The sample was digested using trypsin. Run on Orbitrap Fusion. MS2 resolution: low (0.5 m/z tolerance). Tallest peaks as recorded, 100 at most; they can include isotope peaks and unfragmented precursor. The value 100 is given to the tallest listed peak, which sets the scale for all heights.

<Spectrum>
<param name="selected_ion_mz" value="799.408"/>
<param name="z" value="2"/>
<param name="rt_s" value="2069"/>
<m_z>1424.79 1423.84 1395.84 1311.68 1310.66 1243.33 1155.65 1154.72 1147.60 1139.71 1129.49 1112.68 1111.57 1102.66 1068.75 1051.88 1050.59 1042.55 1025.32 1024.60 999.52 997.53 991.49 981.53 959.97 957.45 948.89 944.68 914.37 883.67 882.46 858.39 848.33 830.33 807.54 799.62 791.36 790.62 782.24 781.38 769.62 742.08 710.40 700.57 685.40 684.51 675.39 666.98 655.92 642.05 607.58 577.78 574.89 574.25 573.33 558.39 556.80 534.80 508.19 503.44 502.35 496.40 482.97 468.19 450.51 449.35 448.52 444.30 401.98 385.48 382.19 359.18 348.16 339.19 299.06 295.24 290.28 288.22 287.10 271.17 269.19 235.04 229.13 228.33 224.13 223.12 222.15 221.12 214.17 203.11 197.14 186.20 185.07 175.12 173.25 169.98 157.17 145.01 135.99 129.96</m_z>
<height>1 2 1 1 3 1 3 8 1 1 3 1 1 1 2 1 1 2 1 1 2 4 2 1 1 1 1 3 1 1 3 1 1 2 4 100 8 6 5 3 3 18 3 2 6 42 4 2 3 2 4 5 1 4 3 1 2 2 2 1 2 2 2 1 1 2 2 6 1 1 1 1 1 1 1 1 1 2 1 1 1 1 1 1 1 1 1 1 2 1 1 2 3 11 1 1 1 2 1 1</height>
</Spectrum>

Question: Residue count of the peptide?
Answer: It has 14 residues.

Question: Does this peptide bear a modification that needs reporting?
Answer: None.

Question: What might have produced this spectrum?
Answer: DDGRPLHAEVGYIR (99%)

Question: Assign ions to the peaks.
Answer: 135.99 imm Y; 157.17 y1-H2O; 175.12 y1; 203.11 a2; 444.30 b4; 574.25 b11(2+); 577.78 y10(2+); 607.58 y5; 675.39 y12-H2O(2+); 684.51 y12(2+); 742.08 y13(2+); 790.62 parent-H2O(2+); 791.36 b7; 807.54 y7; 944.68 y8; 991.49 b9; 1147.60 b11; 1154.72 y10; 1155.65 y10 iso1; 1423.84 b13; 1424.79 b13 iso1

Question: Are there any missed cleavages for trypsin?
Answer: No missed cleavages.

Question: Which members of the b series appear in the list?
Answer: b4, b7, b9, b11 and b13.

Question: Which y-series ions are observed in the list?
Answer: y1, y5, y7, y8, y10, y12 and y13.